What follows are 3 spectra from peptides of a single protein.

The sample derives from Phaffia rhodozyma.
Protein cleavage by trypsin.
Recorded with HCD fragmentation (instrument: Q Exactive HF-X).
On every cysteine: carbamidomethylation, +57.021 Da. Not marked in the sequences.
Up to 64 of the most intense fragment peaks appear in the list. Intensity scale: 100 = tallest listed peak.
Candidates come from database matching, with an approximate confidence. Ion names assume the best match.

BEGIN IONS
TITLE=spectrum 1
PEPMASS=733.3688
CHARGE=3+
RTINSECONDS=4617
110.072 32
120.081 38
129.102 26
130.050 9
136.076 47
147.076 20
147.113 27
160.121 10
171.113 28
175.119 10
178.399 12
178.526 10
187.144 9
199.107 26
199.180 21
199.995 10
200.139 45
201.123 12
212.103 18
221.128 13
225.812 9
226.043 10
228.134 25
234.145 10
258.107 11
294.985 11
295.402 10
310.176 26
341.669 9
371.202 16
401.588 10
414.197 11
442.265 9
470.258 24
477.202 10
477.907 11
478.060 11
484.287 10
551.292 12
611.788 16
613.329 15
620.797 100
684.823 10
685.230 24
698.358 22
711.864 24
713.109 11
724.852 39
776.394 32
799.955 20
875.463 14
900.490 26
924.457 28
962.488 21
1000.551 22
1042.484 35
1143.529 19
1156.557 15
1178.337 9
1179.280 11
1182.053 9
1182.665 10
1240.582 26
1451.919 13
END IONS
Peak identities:
mz,ion
110.072,imm. H
120.081,imm. F
129.102,y1-H2O
136.076,imm. Y
147.113,y1
200.139,a2
228.134,b2
234.145,y2
371.202,y3
484.287,y4
551.292,b5
613.329,y5
698.358,b6
776.394,y6
875.463,y7
924.457,b8
962.488,y8
Proposed sequence: NLSVHFPEPNTSVYEIHSK
Confidence in the match: firm, 99%

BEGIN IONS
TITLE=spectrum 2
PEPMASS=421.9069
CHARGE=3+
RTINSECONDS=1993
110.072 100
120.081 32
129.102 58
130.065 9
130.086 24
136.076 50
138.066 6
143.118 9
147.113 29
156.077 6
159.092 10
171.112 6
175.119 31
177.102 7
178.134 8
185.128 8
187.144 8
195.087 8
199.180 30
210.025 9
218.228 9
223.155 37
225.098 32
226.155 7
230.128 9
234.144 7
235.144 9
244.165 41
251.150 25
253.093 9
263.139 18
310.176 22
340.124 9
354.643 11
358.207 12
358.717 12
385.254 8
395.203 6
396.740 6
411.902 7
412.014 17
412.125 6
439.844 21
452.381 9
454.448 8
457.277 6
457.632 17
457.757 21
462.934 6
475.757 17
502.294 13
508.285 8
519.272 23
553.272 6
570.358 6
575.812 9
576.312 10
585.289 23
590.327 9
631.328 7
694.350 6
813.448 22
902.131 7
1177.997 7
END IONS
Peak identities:
mz,ion
110.072,imm. H
129.102,y1-H2O
130.086,y1-NH3
147.113,y1
199.180,a2
226.155,y2-H2O
244.165,y2
340.124,int(SHD)
358.207,y3
457.277,y4
475.757,y8++
519.272,y9++
570.358,y5
575.812,y10++
576.312,y10++ isotope
694.350,b6
813.448,y7
Proposed sequence: LISHDQLVNPK
Confidence in the match: firm, 99%

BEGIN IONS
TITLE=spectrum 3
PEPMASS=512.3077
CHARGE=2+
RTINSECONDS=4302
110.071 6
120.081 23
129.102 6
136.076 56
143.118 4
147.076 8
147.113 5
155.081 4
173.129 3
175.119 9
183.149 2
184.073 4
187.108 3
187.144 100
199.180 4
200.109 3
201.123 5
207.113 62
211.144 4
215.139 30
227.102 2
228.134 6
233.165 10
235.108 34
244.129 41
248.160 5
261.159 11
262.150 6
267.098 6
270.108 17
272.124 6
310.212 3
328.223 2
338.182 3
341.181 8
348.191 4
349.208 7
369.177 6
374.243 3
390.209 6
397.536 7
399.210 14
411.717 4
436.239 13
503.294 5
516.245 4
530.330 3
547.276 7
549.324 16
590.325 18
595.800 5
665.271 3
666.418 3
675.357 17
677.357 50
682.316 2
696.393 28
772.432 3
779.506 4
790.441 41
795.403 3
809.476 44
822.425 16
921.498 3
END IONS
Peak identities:
mz,ion
120.081,imm. F
129.102,y1-H2O
147.113,y1
187.144,a2
215.139,b2
248.160,y2
310.212,b3-H2O
328.223,b3
349.208,y3
374.243,int(IIF)
436.239,y4
549.324,y5
696.393,y6
809.476,y7
Proposed sequence: TIIFLSTTK
Confidence in the match: firm, 99%
Likely interfering peptide: SFLSSLSQR/2 at m/z 512.77, with y1 175.119, b2 235.108, b3 348.191, y3 390.209, y4 503.294, y5 590.325, y6 677.357, y7 790.441

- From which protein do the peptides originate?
  ATP-dependent RNA helicase (A0A0F7SSI1).

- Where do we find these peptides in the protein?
  LISHDQLVNPK (357-367), TIIFLSTTK (370-378), NLSVHFPEPNTSVYEIHSK (389-407).

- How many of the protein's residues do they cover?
  The covered part amounts to 39 of 677 residues (6%).